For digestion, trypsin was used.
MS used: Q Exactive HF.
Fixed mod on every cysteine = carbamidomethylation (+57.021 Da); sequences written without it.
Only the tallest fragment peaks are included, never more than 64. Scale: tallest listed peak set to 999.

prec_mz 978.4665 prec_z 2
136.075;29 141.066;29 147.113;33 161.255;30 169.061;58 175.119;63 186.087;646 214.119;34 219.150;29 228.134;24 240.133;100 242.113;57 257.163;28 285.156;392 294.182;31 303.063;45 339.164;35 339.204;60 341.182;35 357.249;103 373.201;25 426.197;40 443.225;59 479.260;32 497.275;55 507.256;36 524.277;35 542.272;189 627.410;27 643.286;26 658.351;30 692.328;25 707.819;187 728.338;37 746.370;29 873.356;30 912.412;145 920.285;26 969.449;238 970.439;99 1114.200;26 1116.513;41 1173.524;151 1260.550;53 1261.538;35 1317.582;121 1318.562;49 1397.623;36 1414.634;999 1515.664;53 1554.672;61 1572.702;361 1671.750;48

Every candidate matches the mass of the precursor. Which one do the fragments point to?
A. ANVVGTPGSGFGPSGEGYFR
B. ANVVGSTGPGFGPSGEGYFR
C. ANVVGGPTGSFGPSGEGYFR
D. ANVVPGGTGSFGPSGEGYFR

A fits best.

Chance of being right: 99%
Ions assigned: 175.119 -> y1 | 542.272 -> y4 | 728.338 -> y6 | 912.412 -> y8 | 969.449 -> y9 | 1116.513 -> y10 | 1173.524 -> y11 | 1260.550 -> y12 | 1317.582 -> y13 | 707.819 -> y14 2+ | 1515.664 -> y15 | 1572.702 -> y16 | 1671.750 -> y17 | 186.087 -> b2 | 285.156 -> b3 | 1414.634 -> b16 | 1554.672 -> y16-H2O | 169.061 -> b2-NH3 | 524.277 -> b6-H2O | 1397.623 -> b16-NH3 | 257.163 -> a3 | 214.119 -> internal NV | 242.113 -> internal PGS | 136.075 -> imm(Y)